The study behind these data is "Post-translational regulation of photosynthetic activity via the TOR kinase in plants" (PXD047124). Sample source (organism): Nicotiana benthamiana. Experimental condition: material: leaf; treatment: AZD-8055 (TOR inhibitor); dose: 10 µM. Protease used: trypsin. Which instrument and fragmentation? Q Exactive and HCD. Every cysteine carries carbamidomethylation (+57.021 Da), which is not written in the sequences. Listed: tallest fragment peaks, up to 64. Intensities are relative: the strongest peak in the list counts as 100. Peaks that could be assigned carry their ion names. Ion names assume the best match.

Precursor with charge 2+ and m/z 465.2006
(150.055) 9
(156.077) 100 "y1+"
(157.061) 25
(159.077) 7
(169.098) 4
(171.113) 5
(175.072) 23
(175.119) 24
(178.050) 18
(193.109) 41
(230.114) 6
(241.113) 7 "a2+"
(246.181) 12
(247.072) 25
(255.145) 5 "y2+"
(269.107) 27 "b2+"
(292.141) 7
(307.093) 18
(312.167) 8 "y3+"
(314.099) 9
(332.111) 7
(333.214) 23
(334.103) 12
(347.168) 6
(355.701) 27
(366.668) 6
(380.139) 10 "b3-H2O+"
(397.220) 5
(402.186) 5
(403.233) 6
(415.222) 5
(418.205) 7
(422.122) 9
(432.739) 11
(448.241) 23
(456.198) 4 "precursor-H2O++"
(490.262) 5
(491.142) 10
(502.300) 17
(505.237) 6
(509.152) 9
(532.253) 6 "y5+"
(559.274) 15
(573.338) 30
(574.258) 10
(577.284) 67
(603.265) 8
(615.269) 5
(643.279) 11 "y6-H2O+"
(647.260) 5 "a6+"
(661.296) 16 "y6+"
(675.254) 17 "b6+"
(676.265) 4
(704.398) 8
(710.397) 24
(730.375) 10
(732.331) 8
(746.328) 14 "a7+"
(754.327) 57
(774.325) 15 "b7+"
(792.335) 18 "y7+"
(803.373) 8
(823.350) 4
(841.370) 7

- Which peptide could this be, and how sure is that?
  1. HMEGYGVH (prob. 0.99)

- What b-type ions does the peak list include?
  b2, b6 and b7.